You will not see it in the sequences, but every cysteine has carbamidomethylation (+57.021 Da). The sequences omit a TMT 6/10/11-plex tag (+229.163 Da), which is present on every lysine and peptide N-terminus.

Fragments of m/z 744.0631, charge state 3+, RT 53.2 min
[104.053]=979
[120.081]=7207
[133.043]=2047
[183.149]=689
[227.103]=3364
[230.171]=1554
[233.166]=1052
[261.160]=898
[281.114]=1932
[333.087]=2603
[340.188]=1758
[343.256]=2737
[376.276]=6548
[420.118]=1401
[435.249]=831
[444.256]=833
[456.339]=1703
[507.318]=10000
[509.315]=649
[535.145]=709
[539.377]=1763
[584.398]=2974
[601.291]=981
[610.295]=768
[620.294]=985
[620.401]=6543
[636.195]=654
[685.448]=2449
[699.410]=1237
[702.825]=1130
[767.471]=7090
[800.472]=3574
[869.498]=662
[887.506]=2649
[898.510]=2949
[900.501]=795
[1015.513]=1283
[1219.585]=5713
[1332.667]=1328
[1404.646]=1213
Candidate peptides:
  IIGATDSCGDLMFLMK | confident, 99%
Mods: only the fixed ones
Formula: C92[13C]8H166N20[15N]2O28S3
Calculated monoisotopic mass: 2229.1613 Da
Intensity explained: 78%
Backbone bonds with an ion: 12 of 15
From protein: Cbx5 protein (Cbx5, B2RYU7)
Location: 126-141
Precursor neutral mass: 2229.167 Da
What each peak is: imm. M = 104.053 | imm. F = 120.081 | imm. C(cam) = 133.043 | whole tag = 230.171 | internal FL-CO = 233.166 | internal FL = 261.160 | internal CGD = 333.087 | b1 = 343.256 | y1 = 376.276 | internal DSCG = 420.118 | b2 = 456.339 | y2 = 507.318 | b4 = 584.398 | y3 = 620.401 | b5 = 685.448 | y4 = 767.471 | b6 = 800.472 | b7-H2O = 869.498 | b7 = 887.506 | y5 = 898.510 | b10 = 1219.585 | b11 = 1332.667

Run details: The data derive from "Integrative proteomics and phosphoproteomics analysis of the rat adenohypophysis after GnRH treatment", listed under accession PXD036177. The sample was obtained from Rattus norvegicus. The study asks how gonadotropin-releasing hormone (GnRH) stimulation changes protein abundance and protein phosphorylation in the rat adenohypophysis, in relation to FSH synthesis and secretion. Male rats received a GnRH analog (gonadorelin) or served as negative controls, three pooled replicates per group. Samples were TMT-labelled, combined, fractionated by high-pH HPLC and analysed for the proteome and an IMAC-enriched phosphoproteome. Sample details: material: adenohypophysis; multiplexed conditions: negative control and GnRH (gonadorelin) treated. The protease here was trypsin. Tandem mass spectra were obtained on Q Exactive HF by means of HCD fragmentation.